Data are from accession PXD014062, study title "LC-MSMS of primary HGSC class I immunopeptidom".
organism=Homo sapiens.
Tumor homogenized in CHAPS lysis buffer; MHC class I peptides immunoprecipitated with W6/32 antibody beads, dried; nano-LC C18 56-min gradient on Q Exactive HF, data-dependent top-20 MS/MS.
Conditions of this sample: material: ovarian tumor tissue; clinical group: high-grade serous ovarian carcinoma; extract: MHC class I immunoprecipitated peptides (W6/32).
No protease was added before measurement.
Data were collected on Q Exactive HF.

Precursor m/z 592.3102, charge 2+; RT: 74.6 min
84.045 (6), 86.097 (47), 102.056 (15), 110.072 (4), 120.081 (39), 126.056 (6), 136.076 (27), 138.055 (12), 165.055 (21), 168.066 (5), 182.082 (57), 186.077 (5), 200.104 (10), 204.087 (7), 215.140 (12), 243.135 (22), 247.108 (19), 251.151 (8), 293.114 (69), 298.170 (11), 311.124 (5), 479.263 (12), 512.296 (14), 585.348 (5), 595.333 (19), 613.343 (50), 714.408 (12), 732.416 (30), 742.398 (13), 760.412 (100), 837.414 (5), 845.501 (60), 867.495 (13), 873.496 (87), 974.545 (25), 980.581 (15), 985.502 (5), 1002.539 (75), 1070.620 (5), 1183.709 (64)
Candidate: RQVQTFLEY
Certainty: confident, 99%
Other possibilities: none close
Mods: none
Formula: C54H82N14O16
Theoretical neutral mass: 1182.6033 Da
Explained intensity: 78%
Cleavages seen: 5 of 8
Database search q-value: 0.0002
Source protein: Solute carrier family 28 member 3 (SLC28A3, Q9HAS3)
Observed mass: 1182.606 Da
Order not shown by the fragments: R1-Q4
Marked peaks:
mz,ion
760.412,b6
873.496,b7
1002.539,b8
293.114,y2-H2O
845.501,a7
182.082,y1
613.343,b5
86.097,immonium L/I
120.081,immonium F
732.416,a6
136.076,immonium Y
974.545,a8
243.135,int LE
595.333,b5-H2O
102.056,immonium E
512.296,b4
742.398,b6-H2O
215.140,int LE-CO
298.170,b5-H2O^2
84.045,immonium E-H2O
311.124,y2
585.348,a5